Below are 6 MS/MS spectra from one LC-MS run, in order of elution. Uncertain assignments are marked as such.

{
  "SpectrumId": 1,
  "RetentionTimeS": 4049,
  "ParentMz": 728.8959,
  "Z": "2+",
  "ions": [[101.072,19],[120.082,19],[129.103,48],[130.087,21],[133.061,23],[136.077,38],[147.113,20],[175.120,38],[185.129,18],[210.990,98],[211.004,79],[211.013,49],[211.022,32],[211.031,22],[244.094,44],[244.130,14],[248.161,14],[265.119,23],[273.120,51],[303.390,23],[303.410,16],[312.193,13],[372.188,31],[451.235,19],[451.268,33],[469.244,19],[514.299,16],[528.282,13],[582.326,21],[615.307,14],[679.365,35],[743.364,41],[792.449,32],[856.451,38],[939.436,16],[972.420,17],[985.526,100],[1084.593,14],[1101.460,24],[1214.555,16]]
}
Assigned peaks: y(1) at 175.120; y(5) at 615.307; y(7) at 743.364; y(7)++ at 372.188; y(8) at 856.451; b(2) at 185.129; y(7)-CH4SO at 679.365; y(8)-CH4SO at 792.449; b(6)-H2O at 582.326; imm Q at 101.072
Likeliest peptide: LASQTVLGAGHM(+15.99)VR picked at isotope +1 (0.80)

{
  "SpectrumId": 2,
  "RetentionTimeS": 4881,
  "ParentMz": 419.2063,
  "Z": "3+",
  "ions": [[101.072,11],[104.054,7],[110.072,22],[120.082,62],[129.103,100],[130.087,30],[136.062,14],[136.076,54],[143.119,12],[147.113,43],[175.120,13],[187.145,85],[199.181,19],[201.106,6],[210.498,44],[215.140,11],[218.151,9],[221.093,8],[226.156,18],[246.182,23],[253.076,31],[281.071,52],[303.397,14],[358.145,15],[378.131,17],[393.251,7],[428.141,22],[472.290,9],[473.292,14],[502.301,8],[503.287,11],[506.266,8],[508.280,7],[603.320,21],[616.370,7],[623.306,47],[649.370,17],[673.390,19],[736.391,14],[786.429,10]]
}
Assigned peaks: y(1) at 147.113; y(2) at 246.182; y(4) at 506.266; y(5) at 603.320; b(2) at 281.071; b(3) at 428.141; y(1)-H2O at 129.103; y(1)-NH3 at 130.087; a(2) at 253.076; internal PME at 358.145; imm M at 104.054; imm H at 110.072; imm F at 120.082
Likeliest peptide: C(+39.99)HFPKPMEVK (0.75)

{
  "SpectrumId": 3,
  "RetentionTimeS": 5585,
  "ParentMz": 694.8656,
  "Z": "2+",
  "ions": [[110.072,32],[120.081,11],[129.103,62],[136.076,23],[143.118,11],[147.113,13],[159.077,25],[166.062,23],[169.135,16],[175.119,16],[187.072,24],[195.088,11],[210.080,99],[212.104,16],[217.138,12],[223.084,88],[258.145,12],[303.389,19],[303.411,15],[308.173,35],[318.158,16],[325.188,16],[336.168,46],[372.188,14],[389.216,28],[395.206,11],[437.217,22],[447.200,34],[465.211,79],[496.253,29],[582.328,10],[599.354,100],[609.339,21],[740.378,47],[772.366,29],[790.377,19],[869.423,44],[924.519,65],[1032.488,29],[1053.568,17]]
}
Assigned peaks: y(1) at 147.113; y(3) at 389.216; y(5) at 599.354; y(8) at 924.519; y(9) at 1053.568; b(1) at 166.062; b(2) at 223.084; b(3) at 336.168; b(4) at 465.211; b(7) at 790.377; y(1)-H2O at 129.103; y(2)-NH3 at 258.145; y(3)-NH3 at 372.188; y(5)-NH3 at 582.328; b(3)-H2O at 318.158; b(4)-H2O at 447.200; b(7)-H2O at 772.366; b(8)-H2O at 869.423; a(2) at 195.088; a(3) at 308.173; a(4) at 437.217; internal PIN at 325.188; imm H at 110.072
Likeliest peptide: (+27.99)-HGLEPLDPINQK (0.85)
Formula: C61H97N17O20; Error: +5.1 ppm; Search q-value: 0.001; Order not fixed by the main ion series: P5-D7, P8-I9, N10-Q11

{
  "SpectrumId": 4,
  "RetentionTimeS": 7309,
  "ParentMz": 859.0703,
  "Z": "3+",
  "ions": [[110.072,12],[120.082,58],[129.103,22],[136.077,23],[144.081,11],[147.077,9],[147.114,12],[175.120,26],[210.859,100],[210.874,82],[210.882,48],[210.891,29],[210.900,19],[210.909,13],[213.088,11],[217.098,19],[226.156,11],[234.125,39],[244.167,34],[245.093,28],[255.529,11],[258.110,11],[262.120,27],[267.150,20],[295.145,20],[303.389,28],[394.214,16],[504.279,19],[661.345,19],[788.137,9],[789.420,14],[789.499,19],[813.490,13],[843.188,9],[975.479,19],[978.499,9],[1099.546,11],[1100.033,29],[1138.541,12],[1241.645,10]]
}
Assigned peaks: y(1) at 175.120; y(4) at 504.279; y(7) at 789.420; y(9) at 975.479; y(10) at 1138.541; y(19)++ at 1100.033; b(2) at 262.120; b(2)-NH3 at 245.093; a(2) at 234.125; imm H at 110.072; imm F at 120.082; imm Y at 136.077
Likeliest peptide: NFDPPN(+0.98)VELHC(+57.02)LYGEGIDTVER (0.65) / NFDPPNVELHC(+57.02)LYGEGIDTVER picked at isotope +1 (0.25)
The extra dalton could be deamidation or an isotope peak.

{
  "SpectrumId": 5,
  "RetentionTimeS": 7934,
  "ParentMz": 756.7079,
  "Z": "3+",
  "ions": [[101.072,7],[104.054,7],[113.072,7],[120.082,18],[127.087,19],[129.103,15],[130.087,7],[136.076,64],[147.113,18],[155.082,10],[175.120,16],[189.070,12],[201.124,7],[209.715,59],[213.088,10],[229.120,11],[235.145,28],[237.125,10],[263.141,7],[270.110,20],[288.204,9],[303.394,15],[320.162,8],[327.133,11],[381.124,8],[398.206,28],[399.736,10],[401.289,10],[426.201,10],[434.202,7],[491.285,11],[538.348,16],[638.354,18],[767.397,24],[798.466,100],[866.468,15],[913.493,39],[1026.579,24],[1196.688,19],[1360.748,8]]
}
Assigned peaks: y(1) at 175.120; y(2) at 288.204; y(3) at 401.289; y(4) at 538.348; y(6) at 798.466; y(6)++ at 399.736; y(7) at 913.493; y(8) at 1026.579; y(10) at 1196.688; b(2) at 155.082; b(3) at 270.110; b(4) at 327.133; b(5) at 426.201; a(2) at 127.087; a(5) at 398.206; internal VT at 201.124; internal PD at 213.088; internal ID at 229.120; internal YGC(+57.02) at 381.124; imm Y at 136.076
Likeliest peptide: GPDGVTYGC(+57.02)YGLIDPYHLLR picked at isotope +2 (0.99)
Formula: C103H152N26O30S; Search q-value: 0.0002; Order not fixed by the main ion series: G1-P2, T6-Y10, G11-L12, P15-Y16

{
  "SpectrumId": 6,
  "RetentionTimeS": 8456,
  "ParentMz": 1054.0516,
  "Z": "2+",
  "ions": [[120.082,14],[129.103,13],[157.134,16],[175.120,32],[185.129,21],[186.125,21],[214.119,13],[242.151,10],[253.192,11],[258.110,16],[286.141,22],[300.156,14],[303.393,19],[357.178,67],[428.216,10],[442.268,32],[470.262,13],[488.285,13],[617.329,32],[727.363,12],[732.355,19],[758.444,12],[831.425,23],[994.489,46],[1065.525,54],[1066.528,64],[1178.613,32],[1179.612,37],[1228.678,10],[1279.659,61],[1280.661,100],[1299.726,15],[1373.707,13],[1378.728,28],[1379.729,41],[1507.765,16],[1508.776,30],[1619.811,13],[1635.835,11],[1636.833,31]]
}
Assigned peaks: y(1) at 175.120; y(4) at 488.285; y(5) at 617.329; y(6) at 732.355; y(7) at 831.425; y(8) at 994.489; y(9) at 1065.525; y(10) at 1178.613; y(11) at 1279.659; y(12) at 1378.728; y(13) at 1507.765; y(14) at 1635.835; b(2) at 185.129; b(3) at 300.156; b(4) at 357.178; b(5) at 470.262; b(7) at 727.363; a(2) at 157.134; a(5) at 442.268; internal IQ at 242.151; internal QE at 258.110; internal LDG at 286.141; internal GIQE at 428.216; y(9) isotope at 1066.528; y(10) isotope at 1179.612; y(11) isotope at 1280.661; y(12) isotope at 1379.729; y(13) isotope at 1508.776; y(14) isotope at 1636.833
Likeliest peptide: ALDGIQEVTLAYVDEAIER picked at isotope +2 (0.99)
Formula: C92H149N23O33; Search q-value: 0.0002; Order not fixed by the main ion series: A1-L2, A16-E18

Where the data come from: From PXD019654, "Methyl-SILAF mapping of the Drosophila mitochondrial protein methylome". The material is from Drosophila melanogaster. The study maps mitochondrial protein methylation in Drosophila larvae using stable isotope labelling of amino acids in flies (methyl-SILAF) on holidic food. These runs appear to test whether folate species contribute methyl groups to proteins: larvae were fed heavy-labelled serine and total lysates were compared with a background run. The proteins underwent trypsin digestion. Peptide fragmentation: HCD.